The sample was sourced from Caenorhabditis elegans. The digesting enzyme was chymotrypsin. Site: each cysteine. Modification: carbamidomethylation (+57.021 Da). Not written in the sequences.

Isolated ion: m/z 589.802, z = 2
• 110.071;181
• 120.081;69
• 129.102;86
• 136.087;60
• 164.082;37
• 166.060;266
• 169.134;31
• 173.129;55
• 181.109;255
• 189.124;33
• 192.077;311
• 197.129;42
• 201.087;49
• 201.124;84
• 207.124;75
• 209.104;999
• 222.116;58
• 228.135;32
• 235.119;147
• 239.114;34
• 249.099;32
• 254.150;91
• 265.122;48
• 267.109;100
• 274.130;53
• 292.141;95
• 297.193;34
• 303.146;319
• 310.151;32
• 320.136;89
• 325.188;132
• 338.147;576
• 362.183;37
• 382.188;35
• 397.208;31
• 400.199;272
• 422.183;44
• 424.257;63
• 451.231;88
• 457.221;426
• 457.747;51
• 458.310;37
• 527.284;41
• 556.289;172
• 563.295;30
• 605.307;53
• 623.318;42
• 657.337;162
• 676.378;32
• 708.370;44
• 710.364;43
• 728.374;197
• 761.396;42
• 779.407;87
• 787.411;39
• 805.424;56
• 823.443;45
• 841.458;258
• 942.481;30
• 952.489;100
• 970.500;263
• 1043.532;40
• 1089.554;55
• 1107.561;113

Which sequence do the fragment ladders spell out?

Precursor record: m/z 589.802 | charge 2+ | neutral mass 1177.589 Da.

The y series is read from the C-terminus and starts from water plus a proton (19.018):
y2 303.146: +284.128 = possibly F + H
y3 400.199: +97.053 = P
y4 457.221: +57.022 = G
y5 556.289: +99.068 = V
y6 657.337: +101.048 = T
y7 728.374: +71.037 = A
y8 841.458: +113.084 = L/I
y9 970.500: +129.042 = E
y10 1107.561: +137.061 = H
From the final y ion to the whole peptide (MH+): 71.04 = A

Reading from the N-terminal end, the b series starts at a proton (1.007):
b2 209.104: +208.097 = possibly A + H
b3 338.147: +129.043 = E
b4 451.231: +113.084 = L/I
b6 623.318: +172.087 = possibly A + T
b ion 779.407: +156.089 = possibly R, or G + V
Subtract the last b ion from the whole peptide (MH+, less water): 381.18 = an unresolved gap

Combined: AHELATVGP<284.128>. These steps give only the mass of each gap. Leu and Ile weigh the same, so both are written L.

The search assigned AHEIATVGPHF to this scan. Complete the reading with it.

HF accounts for the 284.128 gap (calc. 284.127).
The whole peptide comes to 1177.588 Da, against 1177.589 measured.

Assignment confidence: 0.99
Peak assignments:
ion	m/z
immonium H	110.071
immonium F	120.081
internal TV-CO	173.129
a2	181.109
internal TV	201.124
internal PH-CO	207.124
b2	209.104
internal PH	235.119
internal HE-CO	239.114
internal HE-H2O	249.099
internal VGP	254.150
internal HE	267.109
internal GPH	292.141
y2	303.146
a3	310.151
b3-H2O	320.136
b3	338.147
y3-H2O	382.188
y3	400.199
b4	451.231
y4	457.221
y5	556.289
b6-H2O	605.307
b6	623.318
y6	657.337
y7-H2O	710.364
y7	728.374
b8-H2O	761.396
b8	779.407
y8-H2O	823.443
y8	841.458
y9-H2O	952.489
y9	970.500
y10-H2O	1089.554
y10	1107.561